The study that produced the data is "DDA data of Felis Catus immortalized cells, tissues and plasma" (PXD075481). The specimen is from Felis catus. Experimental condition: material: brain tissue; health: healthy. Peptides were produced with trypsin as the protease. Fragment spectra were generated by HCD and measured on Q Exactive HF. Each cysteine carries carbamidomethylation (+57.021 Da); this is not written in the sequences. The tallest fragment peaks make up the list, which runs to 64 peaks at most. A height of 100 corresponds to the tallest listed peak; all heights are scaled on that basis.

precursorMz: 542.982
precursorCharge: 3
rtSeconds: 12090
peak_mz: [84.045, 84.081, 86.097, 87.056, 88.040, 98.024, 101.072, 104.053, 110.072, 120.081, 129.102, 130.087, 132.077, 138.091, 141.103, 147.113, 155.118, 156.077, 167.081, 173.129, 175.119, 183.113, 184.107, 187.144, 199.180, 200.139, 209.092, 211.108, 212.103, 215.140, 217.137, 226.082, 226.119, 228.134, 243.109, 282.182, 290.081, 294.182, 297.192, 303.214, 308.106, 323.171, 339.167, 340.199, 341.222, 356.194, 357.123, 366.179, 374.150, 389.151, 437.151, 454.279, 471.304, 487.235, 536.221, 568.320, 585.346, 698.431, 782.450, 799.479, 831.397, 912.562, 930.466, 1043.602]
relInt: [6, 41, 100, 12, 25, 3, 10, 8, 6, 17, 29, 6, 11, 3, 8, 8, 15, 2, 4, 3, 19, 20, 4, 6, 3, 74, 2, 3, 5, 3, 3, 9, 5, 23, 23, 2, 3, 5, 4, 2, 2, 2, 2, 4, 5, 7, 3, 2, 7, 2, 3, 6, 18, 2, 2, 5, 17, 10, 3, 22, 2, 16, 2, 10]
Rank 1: no confident match